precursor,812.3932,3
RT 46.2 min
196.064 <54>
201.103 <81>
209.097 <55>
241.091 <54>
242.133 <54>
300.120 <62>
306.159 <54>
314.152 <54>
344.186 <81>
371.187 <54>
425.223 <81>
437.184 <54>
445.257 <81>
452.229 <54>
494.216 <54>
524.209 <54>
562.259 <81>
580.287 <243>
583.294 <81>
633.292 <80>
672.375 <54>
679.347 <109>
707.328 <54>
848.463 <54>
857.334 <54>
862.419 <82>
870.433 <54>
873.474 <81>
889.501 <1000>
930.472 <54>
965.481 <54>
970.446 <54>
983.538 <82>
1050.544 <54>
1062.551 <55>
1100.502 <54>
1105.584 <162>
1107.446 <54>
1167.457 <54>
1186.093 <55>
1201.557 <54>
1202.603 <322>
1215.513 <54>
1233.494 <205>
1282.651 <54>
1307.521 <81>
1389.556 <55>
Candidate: LQETLSSTEEDPSEPLVQNYR 0.90
Modified residues: none
Elemental formula: C103H163N27O41
Calculated mass: 2434.1500 Da
Precursor error: +3.2 ppm
Bonds covered: 7 of 20
Protein: Carbonic anhydrase 14 (Ca14, Q9WVT6)
Residues: 244-264
Protein's organism: Mus musculus
Observed mass: 2434.158 Da
Order taken from the database: L1-E3, T4-D11, S13-E14, P15-L16, N19-R21
Fragment assignments:
452.229: y3
580.287: y4
679.347: y5
889.501: y7
445.257: y7(2+)
1105.584: y9
1202.603: y10
371.187: b3
1100.502: b10-18
300.120: internal DPS
344.186: internal ETL

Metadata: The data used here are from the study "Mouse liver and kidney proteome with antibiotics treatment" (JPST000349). The specimen is from Mus musculus. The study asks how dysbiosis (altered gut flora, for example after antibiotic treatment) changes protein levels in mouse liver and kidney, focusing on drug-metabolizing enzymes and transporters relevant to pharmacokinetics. Proteins were proteolysed with trypsin. The experiment used TripleTOF 5600 as its mass spectrometer.